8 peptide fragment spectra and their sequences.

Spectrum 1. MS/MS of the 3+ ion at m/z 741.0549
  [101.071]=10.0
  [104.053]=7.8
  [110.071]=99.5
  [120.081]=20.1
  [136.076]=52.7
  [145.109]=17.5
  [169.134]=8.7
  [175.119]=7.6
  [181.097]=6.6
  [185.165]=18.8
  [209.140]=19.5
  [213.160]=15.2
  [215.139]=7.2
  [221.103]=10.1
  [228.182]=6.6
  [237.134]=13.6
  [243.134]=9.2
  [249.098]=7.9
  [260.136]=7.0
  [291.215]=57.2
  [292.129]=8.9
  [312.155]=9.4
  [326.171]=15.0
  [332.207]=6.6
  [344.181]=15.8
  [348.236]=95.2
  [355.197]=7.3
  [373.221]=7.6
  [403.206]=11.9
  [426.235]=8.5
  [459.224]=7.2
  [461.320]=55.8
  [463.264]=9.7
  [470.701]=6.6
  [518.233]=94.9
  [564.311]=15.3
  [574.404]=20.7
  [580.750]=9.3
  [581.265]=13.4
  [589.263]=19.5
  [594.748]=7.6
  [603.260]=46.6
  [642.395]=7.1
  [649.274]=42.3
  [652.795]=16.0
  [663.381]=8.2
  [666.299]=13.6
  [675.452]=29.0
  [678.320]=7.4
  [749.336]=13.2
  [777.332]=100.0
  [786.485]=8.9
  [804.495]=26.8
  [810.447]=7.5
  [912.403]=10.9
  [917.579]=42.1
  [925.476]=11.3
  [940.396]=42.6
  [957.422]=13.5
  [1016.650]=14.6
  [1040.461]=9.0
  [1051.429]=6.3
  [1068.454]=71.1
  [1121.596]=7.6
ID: (itraq4)-GSNDMQYQHVIETLIGK(itraq4) (high)
Identified fragments: {"291.215": "y1", "348.236": "y2", "461.320": "y3", "574.404": "y4", "675.452": "y5", "804.495": "y6", "917.579": "y7", "1016.650": "y8", "403.206": "b3", "518.233": "b4", "649.274": "b5", "777.332": "b6", "940.396": "b7", "1068.454": "b8", "603.260": "b9²⁺", "652.795": "b10²⁺", "786.485": "y6-H2O", "1051.429": "b8-NH3", "594.748": "b9-NH3²⁺", "749.336": "a6", "912.403": "a7", "1040.461": "a8", "185.165": "internal VI-CO", "209.140": "internal HV-CO", "213.160": "internal VI", "215.139": "internal TL", "237.134": "internal HV", "243.134": "internal IE", "292.129": "internal QY", "326.171": "internal IET-H2O", "344.181": "internal IET", "101.071": "immonium Q", "104.053": "immonium M", "110.071": "immonium H", "136.076": "immonium Y", "145.109": "cleaved tag"}

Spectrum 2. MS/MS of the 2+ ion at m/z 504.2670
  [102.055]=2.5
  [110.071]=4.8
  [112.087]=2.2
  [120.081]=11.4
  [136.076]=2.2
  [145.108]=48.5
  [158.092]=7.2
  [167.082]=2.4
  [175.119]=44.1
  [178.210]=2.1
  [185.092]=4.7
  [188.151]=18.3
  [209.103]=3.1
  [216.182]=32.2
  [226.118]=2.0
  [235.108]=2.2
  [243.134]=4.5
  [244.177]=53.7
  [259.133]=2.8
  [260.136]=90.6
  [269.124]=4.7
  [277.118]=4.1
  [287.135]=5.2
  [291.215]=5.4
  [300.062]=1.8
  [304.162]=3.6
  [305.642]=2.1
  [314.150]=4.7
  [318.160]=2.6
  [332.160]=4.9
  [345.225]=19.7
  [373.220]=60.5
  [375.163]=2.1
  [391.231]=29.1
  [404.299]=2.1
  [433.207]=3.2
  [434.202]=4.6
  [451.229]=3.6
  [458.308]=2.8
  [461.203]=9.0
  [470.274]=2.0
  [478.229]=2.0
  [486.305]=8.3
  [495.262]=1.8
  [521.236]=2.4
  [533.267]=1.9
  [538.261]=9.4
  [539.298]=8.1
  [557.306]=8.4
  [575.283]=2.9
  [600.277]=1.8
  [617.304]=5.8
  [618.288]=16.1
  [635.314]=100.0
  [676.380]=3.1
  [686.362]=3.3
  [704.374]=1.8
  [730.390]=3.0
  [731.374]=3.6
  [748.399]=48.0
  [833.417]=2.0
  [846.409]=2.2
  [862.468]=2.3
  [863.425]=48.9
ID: (itraq4)-DIPSFER (high)
Identified fragments: {"175.119": "y1", "304.162": "y2", "451.229": "y3", "538.261": "y4", "635.314": "y5", "318.160": "y5²⁺", "748.399": "y6", "260.136": "b1", "373.220": "b2", "470.274": "b3", "557.306": "b4", "704.374": "b5", "833.417": "b6", "158.092": "y1-NH3", "287.135": "y2-NH3", "434.202": "y3-NH3", "521.236": "y4-NH3", "617.304": "y5-H2O", "618.288": "y5-NH3", "730.390": "y6-H2O", "731.374": "y6-NH3", "539.298": "b4-H2O", "686.362": "b5-H2O", "345.225": "a2", "676.380": "a5", "495.262": "prec-H2O²⁺", "167.082": "internal PS-H2O", "185.092": "internal PS", "235.108": "internal SF", "277.118": "internal FE", "314.150": "internal PSF-H2O", "332.160": "internal PSF", "461.203": "internal PSFE", "102.055": "immonium E", "112.087": "immonium R-NH3", "120.081": "immonium F", "145.108": "cleaved tag"}

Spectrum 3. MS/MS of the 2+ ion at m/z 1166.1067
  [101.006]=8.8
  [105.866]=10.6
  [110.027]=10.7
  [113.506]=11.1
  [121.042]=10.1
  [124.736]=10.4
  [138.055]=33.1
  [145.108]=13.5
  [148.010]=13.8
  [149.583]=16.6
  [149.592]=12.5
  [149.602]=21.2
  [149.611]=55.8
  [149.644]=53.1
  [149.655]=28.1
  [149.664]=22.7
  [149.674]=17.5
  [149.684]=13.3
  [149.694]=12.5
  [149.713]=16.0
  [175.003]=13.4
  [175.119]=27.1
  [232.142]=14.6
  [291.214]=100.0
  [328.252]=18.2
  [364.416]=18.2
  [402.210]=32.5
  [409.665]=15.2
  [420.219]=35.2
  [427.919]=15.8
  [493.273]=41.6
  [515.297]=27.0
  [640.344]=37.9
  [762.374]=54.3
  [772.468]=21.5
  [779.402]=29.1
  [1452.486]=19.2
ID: (itraq4)-STSLNDQLGQVQYIFSDK(itraq4) (fairly high)
Identified fragments: {"291.214": "y1", "493.273": "y3", "640.344": "y4", "232.142": "b1", "420.219": "b3", "762.374": "b6", "402.210": "b3-H2O", "515.297": "b4-H2O", "145.108": "cleaved tag"}

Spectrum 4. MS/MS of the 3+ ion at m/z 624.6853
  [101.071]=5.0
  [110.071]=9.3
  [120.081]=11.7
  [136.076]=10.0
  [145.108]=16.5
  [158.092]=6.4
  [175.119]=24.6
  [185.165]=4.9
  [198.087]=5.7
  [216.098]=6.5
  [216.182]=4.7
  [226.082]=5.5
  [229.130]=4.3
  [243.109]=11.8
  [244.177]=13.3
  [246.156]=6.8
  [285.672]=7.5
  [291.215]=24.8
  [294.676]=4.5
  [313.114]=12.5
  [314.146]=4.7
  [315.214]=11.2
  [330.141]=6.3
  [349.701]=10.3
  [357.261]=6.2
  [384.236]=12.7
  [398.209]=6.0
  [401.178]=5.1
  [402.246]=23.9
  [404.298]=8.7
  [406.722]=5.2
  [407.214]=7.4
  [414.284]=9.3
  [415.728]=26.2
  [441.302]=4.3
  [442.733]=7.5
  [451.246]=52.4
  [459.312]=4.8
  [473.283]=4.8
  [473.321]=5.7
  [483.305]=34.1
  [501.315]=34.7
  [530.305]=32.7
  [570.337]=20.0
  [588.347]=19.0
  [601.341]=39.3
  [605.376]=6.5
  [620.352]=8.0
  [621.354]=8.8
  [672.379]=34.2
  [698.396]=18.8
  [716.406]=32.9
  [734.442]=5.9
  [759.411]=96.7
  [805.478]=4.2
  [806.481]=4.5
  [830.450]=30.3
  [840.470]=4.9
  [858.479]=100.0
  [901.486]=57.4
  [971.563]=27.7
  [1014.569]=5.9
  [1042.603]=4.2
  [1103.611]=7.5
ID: (itraq4)-VASVSQNAIVSAAGNIAR (high)
Identified fragments: {"175.119": "y1", "246.156": "y2", "473.283": "y4", "530.305": "y5", "601.341": "y6", "672.379": "y7", "759.411": "y8", "858.479": "y9", "971.563": "y10", "1042.603": "y11", "244.177": "b1", "315.214": "b2", "402.246": "b3", "501.315": "b4", "588.347": "b5", "716.406": "b6", "830.450": "b7", "901.486": "b8", "1014.569": "b9", "158.092": "y1-NH3", "229.130": "y2-NH3", "840.470": "y9-H2O", "384.236": "b3-H2O", "483.305": "b4-H2O", "570.337": "b5-H2O", "698.396": "b6-H2O", "216.182": "a1", "473.321": "a4", "198.087": "internal SQ-H2O", "216.098": "internal SQ", "243.109": "internal QN", "314.146": "internal QNA", "330.141": "internal SQN", "401.178": "internal SQNA", "101.071": "immonium Q", "145.108": "cleaved tag"}

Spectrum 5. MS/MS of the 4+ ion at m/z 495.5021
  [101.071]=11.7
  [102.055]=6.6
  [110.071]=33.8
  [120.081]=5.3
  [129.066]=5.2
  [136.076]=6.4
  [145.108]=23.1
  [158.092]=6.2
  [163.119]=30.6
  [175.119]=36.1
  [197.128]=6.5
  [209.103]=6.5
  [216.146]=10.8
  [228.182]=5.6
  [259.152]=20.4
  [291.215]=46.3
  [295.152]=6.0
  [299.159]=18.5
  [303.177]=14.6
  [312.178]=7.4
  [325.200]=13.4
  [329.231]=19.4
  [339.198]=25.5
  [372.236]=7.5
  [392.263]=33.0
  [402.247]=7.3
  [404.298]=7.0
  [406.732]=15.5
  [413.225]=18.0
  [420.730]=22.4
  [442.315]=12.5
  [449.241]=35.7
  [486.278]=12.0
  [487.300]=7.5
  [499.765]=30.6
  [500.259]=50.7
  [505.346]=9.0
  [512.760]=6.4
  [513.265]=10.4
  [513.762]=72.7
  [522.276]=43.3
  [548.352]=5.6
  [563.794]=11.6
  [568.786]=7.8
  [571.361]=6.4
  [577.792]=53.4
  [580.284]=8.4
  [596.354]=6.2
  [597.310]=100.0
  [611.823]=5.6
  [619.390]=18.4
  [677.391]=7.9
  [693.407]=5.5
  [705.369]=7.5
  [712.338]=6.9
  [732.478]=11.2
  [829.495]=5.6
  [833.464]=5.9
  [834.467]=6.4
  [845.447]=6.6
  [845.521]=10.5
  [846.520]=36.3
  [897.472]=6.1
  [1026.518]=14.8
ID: (itraq4)-MK(itraq4)EYGEQIDPSTHR (high)
Identified fragments: {"175.119": "y1", "312.178": "y2", "413.225": "y3", "500.259": "y4", "597.310": "y5", "299.159": "y5²⁺", "712.338": "y6", "548.352": "b2", "677.391": "b3", "339.198": "b3²⁺", "420.730": "b4²⁺", "897.472": "b5", "449.241": "b5²⁺", "1026.518": "b6", "513.762": "b6²⁺", "577.792": "b7²⁺", "158.092": "y1-NH3", "295.152": "y2-NH3", "580.284": "y5-NH3", "568.786": "b7-H2O²⁺", "402.247": "internal K(itraq4)E", "101.071": "immonium Q", "102.055": "immonium E", "110.071": "immonium H", "136.076": "immonium Y", "145.108": "cleaved tag"}

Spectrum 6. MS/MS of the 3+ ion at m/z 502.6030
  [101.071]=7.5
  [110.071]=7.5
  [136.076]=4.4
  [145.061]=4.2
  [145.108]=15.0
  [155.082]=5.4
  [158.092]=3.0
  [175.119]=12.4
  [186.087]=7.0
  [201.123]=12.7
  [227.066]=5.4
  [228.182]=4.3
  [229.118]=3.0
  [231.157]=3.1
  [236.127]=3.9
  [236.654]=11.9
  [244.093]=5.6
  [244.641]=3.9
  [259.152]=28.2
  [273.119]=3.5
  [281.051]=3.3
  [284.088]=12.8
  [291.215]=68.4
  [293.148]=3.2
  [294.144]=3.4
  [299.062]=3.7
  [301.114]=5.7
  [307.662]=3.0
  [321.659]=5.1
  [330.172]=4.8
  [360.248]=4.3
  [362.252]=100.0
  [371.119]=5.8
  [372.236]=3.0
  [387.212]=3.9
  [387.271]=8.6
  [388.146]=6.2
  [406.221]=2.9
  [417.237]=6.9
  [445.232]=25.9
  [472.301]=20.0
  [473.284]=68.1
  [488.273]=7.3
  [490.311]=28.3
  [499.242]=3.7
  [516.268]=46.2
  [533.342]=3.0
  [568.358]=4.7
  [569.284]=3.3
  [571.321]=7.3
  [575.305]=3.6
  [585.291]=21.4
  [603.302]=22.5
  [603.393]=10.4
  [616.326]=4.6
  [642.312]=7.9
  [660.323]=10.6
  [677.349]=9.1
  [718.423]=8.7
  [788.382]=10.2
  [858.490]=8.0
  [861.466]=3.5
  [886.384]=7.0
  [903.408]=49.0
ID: (itraq4)-NWASGQDLQAK(itraq4) (high)
Identified fragments: {"291.215": "y1", "362.252": "y2", "490.311": "y3", "603.393": "y4", "718.423": "y5", "259.152": "b1", "445.232": "b2", "516.268": "b3", "603.302": "b4", "660.323": "b5", "788.382": "b6", "903.408": "b7", "472.301": "y3-H2O", "473.284": "y3-NH3", "499.242": "b3-NH3", "585.291": "b4-H2O", "642.312": "b5-H2O", "886.384": "b7-NH3", "231.157": "a1", "417.237": "a2", "488.273": "a3", "575.305": "a4", "145.061": "internal SG", "158.092": "internal GQ-CO", "186.087": "internal GQ", "201.123": "internal DL-CO", "229.118": "internal DL", "244.093": "internal QD", "273.119": "internal SGQ", "301.114": "internal GQD", "388.146": "internal SGQD", "101.071": "immonium Q", "145.108": "cleaved tag"}

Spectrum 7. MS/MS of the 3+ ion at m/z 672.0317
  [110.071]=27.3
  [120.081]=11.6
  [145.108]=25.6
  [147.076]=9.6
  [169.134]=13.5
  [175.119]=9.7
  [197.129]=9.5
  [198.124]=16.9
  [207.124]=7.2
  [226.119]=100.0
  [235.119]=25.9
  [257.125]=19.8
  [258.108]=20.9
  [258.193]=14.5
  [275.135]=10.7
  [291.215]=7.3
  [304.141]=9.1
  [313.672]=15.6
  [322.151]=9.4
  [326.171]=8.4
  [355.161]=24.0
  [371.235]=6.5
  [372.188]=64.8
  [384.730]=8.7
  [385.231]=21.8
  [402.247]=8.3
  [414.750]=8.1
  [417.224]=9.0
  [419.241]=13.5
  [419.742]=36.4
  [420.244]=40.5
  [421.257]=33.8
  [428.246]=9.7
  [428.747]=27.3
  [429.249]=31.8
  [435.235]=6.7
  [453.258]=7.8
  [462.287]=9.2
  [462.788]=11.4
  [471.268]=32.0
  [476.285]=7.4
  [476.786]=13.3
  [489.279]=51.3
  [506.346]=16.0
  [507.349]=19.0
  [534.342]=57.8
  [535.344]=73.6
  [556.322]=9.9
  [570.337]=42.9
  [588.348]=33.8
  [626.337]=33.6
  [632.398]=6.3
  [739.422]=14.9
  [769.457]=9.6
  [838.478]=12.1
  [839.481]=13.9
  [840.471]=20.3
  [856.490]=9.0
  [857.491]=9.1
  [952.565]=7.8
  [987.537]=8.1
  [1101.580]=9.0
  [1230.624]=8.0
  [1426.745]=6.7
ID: (itraq4)-VASSVPVENFTIHGGLSR (high)
Identified fragments: {"175.119": "y1", "626.337": "y6", "313.672": "y6²⁺", "739.422": "y7", "840.471": "y8", "987.537": "y9", "1101.580": "y10", "1230.624": "y11", "1426.745": "y13", "402.247": "b3", "489.279": "b4", "588.348": "b5", "471.268": "b4-H2O", "570.337": "b5-H2O", "326.171": "internal PVE", "110.071": "immonium H", "120.081": "immonium F", "145.108": "cleaved tag"}

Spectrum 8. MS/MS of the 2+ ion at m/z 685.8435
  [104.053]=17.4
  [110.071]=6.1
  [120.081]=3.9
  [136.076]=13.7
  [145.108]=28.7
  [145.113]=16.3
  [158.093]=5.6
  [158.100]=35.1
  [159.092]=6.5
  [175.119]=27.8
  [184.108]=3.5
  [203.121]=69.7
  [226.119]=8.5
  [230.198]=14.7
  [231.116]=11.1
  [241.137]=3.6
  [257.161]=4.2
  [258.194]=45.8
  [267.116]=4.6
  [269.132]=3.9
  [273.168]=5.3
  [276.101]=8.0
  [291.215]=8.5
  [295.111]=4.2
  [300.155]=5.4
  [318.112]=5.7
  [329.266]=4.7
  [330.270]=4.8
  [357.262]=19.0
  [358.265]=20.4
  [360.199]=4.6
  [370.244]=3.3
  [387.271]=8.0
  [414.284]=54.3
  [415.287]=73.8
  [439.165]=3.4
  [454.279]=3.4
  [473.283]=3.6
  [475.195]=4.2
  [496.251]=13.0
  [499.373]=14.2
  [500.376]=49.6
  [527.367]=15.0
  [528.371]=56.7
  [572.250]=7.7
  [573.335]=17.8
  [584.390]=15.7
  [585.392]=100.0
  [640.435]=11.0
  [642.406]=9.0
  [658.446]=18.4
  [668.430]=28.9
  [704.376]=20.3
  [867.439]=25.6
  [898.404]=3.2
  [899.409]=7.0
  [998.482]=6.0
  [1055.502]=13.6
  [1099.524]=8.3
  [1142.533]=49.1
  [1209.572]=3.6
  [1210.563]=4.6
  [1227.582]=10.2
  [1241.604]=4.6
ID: (itraq4)-QSIWTDFSSR (fairly high)
Identified fragments: {"175.119": "y1", "496.251": "y4", "898.404": "y7", "273.168": "b1", "360.199": "b2", "473.283": "b3", "158.093": "y1-NH3", "120.081": "immonium F", "159.092": "immonium W", "145.108": "cleaved tag"}

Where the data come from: The sample was prepared from Mus musculus. Conditions of this sample: material: sperm; itraq mix: Cmtm4 knockout and wild type. Enzyme used for proteolysis: trypsin. These spectra were measured on Q Exactive.